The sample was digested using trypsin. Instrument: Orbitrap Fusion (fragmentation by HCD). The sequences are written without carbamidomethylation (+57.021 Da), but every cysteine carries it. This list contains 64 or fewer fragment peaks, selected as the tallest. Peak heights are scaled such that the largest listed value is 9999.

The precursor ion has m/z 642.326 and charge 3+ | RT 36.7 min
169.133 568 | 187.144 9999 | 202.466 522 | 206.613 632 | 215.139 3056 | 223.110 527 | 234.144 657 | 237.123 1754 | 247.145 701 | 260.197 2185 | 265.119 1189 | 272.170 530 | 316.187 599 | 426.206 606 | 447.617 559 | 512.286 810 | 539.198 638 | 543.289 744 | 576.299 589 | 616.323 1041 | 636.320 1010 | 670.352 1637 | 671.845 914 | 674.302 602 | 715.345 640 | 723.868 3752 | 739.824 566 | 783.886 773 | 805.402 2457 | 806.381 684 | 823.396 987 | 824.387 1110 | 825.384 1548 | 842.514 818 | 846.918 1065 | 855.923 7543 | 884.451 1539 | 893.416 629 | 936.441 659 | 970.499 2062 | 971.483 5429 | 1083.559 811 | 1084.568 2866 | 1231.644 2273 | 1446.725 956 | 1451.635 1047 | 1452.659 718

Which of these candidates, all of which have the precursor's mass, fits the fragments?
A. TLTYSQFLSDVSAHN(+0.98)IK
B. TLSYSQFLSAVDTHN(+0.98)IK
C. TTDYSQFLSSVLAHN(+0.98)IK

A
Matched b and y ion counts: 14 for A, 4 for B and 2 for C.

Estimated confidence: confident, 98%
Identified fragments:
  187.144 a2
  215.139 b2
  237.123 int(TY-CO)
  260.197 y2
  265.119 int(TY)
  316.187 b3
  512.286 y4
  616.323 y11^2+
  636.320 p-H2O^3+
  670.352 y6
  671.845 y12-NH3^2+
  715.345 y13-NH3^2+
  723.868 y13^2+
  805.402 y14^2+
  823.396 b7-H2O
  824.387 b7-NH3
  846.918 y15-H2O^2+
  855.923 y15^2+
  884.451 y8
  971.483 y9
  1084.568 y10
  1231.644 y11
  1446.725 y13